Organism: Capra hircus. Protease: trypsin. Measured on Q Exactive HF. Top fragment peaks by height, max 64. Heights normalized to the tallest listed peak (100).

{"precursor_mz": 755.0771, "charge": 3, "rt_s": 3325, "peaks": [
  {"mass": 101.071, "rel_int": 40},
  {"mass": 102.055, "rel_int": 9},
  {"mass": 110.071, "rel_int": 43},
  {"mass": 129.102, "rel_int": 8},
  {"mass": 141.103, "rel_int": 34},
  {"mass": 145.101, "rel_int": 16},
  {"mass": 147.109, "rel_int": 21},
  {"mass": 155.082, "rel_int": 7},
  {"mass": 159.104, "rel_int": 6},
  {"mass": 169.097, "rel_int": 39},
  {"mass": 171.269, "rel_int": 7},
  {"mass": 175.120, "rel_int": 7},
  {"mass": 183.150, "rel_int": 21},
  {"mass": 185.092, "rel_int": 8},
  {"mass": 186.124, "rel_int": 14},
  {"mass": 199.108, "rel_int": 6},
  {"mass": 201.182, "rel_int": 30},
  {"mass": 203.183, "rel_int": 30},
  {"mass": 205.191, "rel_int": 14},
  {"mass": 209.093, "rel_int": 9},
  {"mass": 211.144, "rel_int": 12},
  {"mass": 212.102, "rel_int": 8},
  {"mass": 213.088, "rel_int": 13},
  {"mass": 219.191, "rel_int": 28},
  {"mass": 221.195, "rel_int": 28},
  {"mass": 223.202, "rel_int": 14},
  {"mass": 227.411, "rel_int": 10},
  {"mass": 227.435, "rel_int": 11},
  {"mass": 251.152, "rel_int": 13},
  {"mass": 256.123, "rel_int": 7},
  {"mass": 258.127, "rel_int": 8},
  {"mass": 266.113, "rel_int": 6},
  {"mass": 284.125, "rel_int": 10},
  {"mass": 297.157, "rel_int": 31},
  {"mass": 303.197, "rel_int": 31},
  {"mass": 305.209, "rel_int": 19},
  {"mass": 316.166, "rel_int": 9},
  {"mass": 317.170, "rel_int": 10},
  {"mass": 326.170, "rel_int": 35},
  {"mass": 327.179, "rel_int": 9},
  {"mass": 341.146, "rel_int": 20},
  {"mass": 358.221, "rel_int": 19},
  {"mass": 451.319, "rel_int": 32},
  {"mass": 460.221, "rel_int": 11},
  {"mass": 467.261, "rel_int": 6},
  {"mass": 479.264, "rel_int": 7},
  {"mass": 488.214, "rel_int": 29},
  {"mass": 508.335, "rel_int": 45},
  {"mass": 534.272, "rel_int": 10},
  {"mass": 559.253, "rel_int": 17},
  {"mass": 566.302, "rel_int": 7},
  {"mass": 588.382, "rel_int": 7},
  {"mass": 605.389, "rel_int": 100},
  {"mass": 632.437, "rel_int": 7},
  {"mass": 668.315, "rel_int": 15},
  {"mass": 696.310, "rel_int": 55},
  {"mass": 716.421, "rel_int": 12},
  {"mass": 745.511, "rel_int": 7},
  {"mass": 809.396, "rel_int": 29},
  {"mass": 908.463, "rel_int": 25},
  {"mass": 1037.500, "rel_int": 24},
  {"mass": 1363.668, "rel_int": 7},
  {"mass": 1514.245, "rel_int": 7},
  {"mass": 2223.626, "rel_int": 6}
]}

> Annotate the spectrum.
451.319 (y1 +K[iTRAQ8plex]); 508.335 (y2 +G); 605.389 (y3 +P); 303.197 (y3^2); 341.146 (b3 +[Acetyl]-SNP); 488.214 (b4 +F); 559.253 (b5 +A); 696.310 (b6 +H); 809.396 (b7 +L); 908.463 (b8 +V); 1037.500 (b9 +E); 716.421 (y4-NH3); 102.055 (a1); 460.221 (a4); 668.315 (a6); 284.125 (int. DPA); 297.157 (int. PAQ); 316.166 (int. PFA); 326.170 (int. VEP); 479.264 (int. HLVE); 101.071 (imm Q); 110.071 (imm H)

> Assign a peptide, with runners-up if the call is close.
[Acetyl]-SNPFAHLVEPLDPAQPGK[iTRAQ8plex], 90%

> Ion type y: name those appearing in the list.
y1, y2 and y3.

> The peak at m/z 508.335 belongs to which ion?
The peak at m/z 508.335 is y2: the last 2 residues (GK), charge 1+.

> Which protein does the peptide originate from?
Cytoplasmic aconitate hydratase (ACO1, A0A452DUT2), residues 2 to 19 (shared; other genes: 1).

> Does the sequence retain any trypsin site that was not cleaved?
Zero missed sites.